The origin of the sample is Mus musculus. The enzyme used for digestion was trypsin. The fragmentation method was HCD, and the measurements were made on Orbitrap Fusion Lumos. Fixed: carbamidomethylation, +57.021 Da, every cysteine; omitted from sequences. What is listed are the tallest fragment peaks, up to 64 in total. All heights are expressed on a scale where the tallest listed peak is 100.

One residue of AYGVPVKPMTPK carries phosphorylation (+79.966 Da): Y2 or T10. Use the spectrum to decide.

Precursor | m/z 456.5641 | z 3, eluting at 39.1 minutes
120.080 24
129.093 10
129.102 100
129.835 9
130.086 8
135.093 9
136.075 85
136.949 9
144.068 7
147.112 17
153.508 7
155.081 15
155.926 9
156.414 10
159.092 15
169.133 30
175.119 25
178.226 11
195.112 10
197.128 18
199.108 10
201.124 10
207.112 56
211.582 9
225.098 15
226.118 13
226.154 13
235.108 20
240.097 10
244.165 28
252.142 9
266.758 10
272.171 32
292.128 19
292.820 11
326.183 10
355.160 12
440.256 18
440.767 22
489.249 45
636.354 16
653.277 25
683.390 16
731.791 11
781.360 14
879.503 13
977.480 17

The answer is T10, corresponding to AYGVPVKPMT[+79.9663]PK. On the basis of b2 at 235.108, y8++ at 489.249 and y5 at 653.277, the site that fits is T10, not Y2.

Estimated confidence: 99%
Peak annotations: 129.102 is y1-H2O, 136.075 is Imm-Y, 207.112 is a2, 489.249 is y8++, 169.133 is internal-VP-CO, 244.165 is y2, 653.277 is y5, 235.108 is b2, 292.128 is b3, 197.128 is internal-VP, 440.256 is y8-H3PO4++, 147.112 is y1, 977.480 is y8, 683.390 is y6-H3PO4, 781.360 is y6, 879.503 is y8-H3PO4, 226.154 is y2-H2O, 130.086 is y1-NH3